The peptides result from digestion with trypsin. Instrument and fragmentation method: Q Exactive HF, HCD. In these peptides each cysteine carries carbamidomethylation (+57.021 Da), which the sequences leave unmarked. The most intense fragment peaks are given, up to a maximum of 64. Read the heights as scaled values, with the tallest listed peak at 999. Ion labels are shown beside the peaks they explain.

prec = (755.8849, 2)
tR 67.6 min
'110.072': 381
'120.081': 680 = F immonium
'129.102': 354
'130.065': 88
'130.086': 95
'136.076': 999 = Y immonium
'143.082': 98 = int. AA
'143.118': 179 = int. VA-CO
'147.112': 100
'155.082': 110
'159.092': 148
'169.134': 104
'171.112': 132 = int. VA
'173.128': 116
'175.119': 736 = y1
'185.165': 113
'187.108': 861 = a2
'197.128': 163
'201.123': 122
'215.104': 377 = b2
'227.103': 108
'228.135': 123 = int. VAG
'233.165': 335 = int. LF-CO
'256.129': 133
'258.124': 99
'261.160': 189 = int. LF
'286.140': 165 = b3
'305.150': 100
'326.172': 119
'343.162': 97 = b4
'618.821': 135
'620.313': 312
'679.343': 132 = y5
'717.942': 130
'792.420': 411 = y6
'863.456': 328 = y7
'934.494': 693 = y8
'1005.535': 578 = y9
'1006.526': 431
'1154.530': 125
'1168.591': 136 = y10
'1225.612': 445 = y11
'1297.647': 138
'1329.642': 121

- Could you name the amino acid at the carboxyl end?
  Arginine, symbol R.

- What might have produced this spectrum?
  1. DVAGYAAALELFDR, 99%

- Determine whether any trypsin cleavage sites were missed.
  The peptide contains none.